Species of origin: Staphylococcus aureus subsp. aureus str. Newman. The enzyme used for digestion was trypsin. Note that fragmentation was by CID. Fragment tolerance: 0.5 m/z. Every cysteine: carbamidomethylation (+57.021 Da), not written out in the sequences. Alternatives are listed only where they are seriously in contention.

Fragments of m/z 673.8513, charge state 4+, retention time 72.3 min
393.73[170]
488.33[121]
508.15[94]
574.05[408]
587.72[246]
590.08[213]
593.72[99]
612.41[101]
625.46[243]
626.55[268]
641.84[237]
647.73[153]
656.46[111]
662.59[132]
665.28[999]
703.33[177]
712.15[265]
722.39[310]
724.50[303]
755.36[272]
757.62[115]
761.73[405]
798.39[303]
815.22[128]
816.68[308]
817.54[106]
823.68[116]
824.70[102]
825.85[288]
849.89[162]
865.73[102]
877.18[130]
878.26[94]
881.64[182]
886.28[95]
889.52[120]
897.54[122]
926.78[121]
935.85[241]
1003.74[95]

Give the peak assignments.
488.33: y5, 625.46: y6, 724.50: y7, 823.68: y8, 590.08: y11^2+, 647.73: y12^2+, 712.15: y13^2+, 761.73: y14^2+, 825.85: y15^2+, 889.52: y16^2+, 593.72: y16^3+, 1003.74: y18^2+, 722.39: y20^3+, 755.36: y21^3+, 886.28: b16^2+, 935.85: b17^2+, 612.41: b6-H2O, 897.54: b9-H2O, 877.18: b16-H2O^2+, 926.78: b17-H2O^2+, 816.68: b8 or y15-H2O^2+

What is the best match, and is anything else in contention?
EGDKVTGEVQQVEDKQVVVHINGGK (prob. 99%)

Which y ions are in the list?
y5, y6, y7, y8, y11, y12, y13, y14, y15, y16, y18, y20 and y21.

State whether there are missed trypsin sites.
Cleavage did not occur after K4 and K15; the total is 2.

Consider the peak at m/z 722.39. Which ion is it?
The signal at m/z 722.39 corresponds to y20^3+, namely the last 20 residues (TGEVQQVEDKQVVVHINGGK), charge 3+.

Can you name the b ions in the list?
b16 and b17.